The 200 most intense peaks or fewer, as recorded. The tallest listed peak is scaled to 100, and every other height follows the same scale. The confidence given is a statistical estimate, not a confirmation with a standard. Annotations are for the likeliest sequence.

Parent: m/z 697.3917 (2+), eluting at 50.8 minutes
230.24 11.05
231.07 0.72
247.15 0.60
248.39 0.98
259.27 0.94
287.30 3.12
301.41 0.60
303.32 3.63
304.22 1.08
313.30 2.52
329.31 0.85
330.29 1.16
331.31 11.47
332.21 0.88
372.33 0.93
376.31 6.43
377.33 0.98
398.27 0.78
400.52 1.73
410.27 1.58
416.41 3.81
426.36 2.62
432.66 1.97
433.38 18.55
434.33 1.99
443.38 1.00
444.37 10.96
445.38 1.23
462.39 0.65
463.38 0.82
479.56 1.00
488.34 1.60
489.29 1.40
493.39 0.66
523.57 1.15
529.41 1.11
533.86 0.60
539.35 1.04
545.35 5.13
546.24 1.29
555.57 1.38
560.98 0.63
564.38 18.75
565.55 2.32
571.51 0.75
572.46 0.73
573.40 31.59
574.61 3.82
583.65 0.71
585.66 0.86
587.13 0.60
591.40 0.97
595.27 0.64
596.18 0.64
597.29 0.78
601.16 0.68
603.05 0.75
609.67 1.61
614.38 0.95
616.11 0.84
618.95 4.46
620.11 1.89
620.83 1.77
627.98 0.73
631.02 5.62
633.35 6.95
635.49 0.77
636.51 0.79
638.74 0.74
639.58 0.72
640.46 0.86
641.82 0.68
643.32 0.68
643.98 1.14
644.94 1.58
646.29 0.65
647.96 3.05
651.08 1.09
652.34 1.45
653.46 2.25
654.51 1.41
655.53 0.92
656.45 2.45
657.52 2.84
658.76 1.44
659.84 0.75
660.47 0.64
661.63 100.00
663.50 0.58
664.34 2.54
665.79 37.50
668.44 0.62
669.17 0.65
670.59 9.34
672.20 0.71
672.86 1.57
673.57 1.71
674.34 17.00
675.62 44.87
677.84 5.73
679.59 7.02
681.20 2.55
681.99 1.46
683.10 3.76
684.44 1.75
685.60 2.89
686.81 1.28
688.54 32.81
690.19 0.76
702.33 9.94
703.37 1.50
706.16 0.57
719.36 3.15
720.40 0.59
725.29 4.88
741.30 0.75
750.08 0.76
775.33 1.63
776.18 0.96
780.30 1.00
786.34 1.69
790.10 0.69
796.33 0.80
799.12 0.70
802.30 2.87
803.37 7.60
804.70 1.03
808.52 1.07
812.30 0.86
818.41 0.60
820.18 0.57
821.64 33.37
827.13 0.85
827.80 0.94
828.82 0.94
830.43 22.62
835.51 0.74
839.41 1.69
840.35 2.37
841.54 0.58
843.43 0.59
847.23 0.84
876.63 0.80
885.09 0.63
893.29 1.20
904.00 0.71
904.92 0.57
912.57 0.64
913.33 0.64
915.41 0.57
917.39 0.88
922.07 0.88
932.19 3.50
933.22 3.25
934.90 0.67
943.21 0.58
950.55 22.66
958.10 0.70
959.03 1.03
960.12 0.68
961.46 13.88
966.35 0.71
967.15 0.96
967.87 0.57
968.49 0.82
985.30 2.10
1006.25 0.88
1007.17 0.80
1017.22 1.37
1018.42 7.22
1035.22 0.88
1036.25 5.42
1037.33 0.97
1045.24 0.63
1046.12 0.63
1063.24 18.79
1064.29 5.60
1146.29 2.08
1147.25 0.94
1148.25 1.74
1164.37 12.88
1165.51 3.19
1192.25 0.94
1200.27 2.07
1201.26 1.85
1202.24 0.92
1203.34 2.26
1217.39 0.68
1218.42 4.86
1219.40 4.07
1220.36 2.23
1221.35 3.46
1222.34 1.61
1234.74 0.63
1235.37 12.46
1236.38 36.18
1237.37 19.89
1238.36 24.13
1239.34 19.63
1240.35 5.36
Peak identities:
376.31  y1
433.38  y2
564.38  y3
821.64  y5
950.55  y6
331.31  b1
444.37  b2
573.40  b3
702.33  b4
830.43  b5
961.46  b6
1018.42  b7
426.36  b2-H2O
303.32  a1
545.35  a3
674.34  a4 or y4-H2O
688.54  parent-H2O 2+
377.33  y1 M+1
434.33  y2 M+1
445.38  b2 M+1
565.55  y3 M+1
703.37  b4 M+1
Putative peptide: [+229.1629]-TLEEQMGK[+229.1629]
ID confidence: 0.99
Also possible: nothing close
Calculated mass: 1392.7688 Da | Precursor mass error: +0.0 ppm | Bonds covered: 7 of 7 | Organism: Homo sapiens | Measured neutral mass: 1392.769 Da | Residues the ladder does not order: none

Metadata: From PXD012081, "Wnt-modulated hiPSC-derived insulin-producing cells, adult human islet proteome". organism=Homo sapiens. Recorded for this sample: run type: fraction series; material: hiPSC-derived pancreatic endocrine cells and adult pancreatic islets (mixed in TMT pool); extract: basic pH reversed-phase peptide fraction. Enzymatic digestion was performed using trypsin. The peptide ions were fragmented by CID; the mass spectrometer was Orbitrap Fusion. MS2 resolution: low (0.5 m/z tolerance).